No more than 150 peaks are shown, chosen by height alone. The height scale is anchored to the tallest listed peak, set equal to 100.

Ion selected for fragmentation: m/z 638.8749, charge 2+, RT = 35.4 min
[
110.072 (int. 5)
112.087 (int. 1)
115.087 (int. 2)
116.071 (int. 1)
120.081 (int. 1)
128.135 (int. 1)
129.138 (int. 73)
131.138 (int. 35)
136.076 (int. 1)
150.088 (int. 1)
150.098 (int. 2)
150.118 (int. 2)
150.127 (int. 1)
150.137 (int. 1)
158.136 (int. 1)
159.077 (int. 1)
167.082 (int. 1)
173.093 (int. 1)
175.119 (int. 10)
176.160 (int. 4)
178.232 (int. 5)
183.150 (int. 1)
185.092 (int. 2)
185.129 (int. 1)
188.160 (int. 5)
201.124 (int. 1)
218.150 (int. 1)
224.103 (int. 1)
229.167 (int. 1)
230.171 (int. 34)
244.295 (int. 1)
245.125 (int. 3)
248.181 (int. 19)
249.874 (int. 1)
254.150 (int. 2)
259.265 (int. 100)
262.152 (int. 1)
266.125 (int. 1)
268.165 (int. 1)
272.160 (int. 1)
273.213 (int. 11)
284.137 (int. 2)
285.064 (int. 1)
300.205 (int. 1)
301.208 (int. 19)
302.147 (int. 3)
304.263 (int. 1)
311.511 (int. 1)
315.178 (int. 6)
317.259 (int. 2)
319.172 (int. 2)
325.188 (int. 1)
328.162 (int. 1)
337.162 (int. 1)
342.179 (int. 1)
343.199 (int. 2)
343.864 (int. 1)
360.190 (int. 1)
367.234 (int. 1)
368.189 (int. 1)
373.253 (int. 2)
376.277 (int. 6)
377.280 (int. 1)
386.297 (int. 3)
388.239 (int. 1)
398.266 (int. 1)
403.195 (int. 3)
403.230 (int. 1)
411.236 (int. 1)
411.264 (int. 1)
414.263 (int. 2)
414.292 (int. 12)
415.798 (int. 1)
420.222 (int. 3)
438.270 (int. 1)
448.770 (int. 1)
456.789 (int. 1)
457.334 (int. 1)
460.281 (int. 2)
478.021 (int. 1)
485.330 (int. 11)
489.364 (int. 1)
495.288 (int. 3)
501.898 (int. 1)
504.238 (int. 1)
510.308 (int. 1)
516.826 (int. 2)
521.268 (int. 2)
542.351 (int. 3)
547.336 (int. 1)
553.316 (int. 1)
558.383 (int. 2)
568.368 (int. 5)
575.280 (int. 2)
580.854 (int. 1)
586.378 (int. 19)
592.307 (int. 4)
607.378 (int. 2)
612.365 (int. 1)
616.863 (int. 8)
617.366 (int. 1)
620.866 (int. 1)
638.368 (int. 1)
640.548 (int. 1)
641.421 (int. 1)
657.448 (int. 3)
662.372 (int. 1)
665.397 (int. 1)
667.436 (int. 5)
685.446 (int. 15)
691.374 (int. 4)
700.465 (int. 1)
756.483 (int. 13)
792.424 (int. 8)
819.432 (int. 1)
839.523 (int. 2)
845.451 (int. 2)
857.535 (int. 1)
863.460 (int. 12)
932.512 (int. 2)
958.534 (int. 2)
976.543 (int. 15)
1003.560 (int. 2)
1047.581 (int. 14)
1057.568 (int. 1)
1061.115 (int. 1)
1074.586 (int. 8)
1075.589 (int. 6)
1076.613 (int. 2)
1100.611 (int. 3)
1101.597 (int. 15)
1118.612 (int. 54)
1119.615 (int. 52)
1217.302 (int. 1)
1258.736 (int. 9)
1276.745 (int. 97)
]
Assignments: y1 175.12; y2 262.15; y3 319.17; y4 420.22; y5 521.27; y6 592.31; y7 691.37; y8 792.42; y9 863.46; y10 976.54; b1 301.21; b2 414.29; b3 485.33; b4 586.38; b5 685.45; b6 756.48; b7 857.54; y2-17 245.13; y3-17 302.15; y4-17 403.20; y5-17 504.24; y6-17 575.28; y9-18 845.45; y10-18 958.53; b4-18 568.37; b5-18 667.44; b7-18 839.52; a1 273.21; a2 386.30; a3 457.33; a4 558.38; a5 657.45; precursor 1276.75; internal-ATV-18 254.15; internal-ATV 272.16; internal-ATVA 343.20; imm(R-17) 112.09; cleaved tag 230.17; tag reporter 128.14; tag reporter 129.14; tag reporter 131.14
Best candidate: [TMT6plex]-ALATVATTGSR (near certain)
Chemical formula: C51[13C]4H98N15[15N]O18
Calculated mass: 1275.7350 Da
Error: +0.2 ppm
Intensity explained: 52%
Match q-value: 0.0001
Precursor neutral mass: 1275.735 Da

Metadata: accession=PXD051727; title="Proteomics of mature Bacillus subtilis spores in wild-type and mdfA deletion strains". This one is from Bacillus subtilis PY79. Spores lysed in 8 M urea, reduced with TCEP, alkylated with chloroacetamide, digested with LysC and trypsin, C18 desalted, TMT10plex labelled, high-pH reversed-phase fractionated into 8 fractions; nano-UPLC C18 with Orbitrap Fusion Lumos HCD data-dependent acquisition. Sample details: strain: PY79; material: mature spores; extract: high pH reversed-phase peptide fraction; fraction: 6. Digestion was done with trypsin.